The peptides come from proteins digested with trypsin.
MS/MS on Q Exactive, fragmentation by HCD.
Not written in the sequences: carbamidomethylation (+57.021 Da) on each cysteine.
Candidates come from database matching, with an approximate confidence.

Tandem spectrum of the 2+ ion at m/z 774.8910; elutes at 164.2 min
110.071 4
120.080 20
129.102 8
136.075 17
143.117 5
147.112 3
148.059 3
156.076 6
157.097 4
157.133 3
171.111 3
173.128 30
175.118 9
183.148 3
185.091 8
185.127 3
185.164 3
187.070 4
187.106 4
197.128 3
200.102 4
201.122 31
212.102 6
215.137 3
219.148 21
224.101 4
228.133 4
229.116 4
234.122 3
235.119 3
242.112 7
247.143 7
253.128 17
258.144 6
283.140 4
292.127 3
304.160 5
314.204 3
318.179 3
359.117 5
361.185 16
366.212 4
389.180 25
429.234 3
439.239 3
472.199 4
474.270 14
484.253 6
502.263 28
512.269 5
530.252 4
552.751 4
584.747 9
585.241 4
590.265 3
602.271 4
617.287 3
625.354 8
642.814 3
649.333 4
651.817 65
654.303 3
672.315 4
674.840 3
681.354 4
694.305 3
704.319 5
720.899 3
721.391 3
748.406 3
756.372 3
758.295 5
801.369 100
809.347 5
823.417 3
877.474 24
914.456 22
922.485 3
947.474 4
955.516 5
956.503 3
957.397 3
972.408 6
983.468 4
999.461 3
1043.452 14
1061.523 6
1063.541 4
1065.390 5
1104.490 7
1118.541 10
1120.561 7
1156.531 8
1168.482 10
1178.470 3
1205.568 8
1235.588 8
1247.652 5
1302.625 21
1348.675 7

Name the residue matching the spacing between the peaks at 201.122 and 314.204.
The interval measures 113.082 and matches leucine or isoleucine (L/I), residue mass 113.084.

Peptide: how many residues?
Length: 15 residues.

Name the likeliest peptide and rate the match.
TVLDGGEPVSEVLPH (prob. 90%)

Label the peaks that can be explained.
y_1 = 156.076; y_2 = 253.128; y_3 = 366.212; y_6 = 681.354; y_8 = 877.474; y_8++ = 439.239; y_10 = 1063.541; y_11 = 1120.561; y_12 = 1235.588; y_13 = 1348.675; y_13++ = 674.840; b_2 = 201.122; b_3 = 314.204; b_4 = 429.234; b_7 = 672.315; y_2-H2O = 235.119; b_7-H2O = 654.303; a_2 = 173.128; imm(H) = 110.071

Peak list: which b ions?
b2, b3, b4 and b7.

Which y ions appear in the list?
y1, y2, y3, y6, y8, y10, y11, y12 and y13.

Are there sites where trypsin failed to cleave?
There are none.

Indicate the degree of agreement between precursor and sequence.
From the calculated m/z, 774.8988, an error of -10.1 ppm follows.